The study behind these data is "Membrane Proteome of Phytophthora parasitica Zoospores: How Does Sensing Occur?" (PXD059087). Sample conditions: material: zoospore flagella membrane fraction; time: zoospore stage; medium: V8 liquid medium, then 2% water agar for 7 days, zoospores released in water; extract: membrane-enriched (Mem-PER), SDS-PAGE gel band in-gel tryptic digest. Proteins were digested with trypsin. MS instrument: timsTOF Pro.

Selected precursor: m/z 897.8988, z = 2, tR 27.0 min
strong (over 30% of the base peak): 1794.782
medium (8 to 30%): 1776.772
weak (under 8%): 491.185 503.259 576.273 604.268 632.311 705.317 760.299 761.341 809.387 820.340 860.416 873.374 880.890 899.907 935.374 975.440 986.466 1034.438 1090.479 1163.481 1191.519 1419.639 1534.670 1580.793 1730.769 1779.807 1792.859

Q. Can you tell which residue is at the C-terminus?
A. R, arginine.

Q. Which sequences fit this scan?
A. M[+15.9949]LDDLTDDVEEAQER [99%]

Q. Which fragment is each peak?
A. parent 1794.782; y10 1191.519; y6 761.341; y5 632.311; b5 604.268; b6 705.317; b4 491.185; a5 576.273; y9 1090.479; y8 975.440; b9 1034.438; y7 860.416; b8 935.374; y12 1419.639; b10 1163.481; b7 820.340; y13 1534.670; y4 503.259

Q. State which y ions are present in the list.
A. y4, y5, y6, y7, y8, y9, y10, y12 and y13.

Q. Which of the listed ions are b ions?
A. b4, b5, b6, b7, b8, b9 and b10.

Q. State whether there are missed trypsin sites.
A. None.